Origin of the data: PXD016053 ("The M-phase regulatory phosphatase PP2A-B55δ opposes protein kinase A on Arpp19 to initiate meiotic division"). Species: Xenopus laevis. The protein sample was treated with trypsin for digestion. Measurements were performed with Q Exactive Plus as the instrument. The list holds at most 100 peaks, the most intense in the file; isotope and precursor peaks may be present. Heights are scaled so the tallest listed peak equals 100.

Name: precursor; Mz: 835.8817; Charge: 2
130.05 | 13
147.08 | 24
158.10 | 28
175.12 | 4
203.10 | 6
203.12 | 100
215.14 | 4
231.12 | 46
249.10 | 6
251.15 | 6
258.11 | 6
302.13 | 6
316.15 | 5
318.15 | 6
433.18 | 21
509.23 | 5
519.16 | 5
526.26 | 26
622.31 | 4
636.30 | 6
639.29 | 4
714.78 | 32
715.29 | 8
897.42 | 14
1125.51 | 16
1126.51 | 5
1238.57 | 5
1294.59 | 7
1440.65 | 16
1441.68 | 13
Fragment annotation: [(147.08, "y1"), (526.26, "y4"), (897.42, "y7"), (1125.51, "y9"), (1238.57, "y10"), (1440.65, "y12"), (231.12, "b2"), (318.15, "b3"), (433.18, "b4"), (130.05, "y1-NH3"), (258.11, "y2-H2O"), (509.23, "y4-NH3"), (636.30, "y5-H2O"), (203.12, "a2"), (251.15, "int. HL"), (302.13, "int. VSD"), (316.15, "int. SDI"), (1126.51, "y9 M+1")]
ID: MVSDINNGWQHLEQ
Assignment confidence: near certain, 99%
Mods: none | Chemical formula: C71H107N21O24S | Theoretical neutral mass: 1669.7519 Da | Share of listed intensity explained: 73% | Cleavages seen: 7 of 13 | Peptide ends: one end was not made by the enzyme | Stretches of unproven order: M1-V2, G8-Q10, H11-E13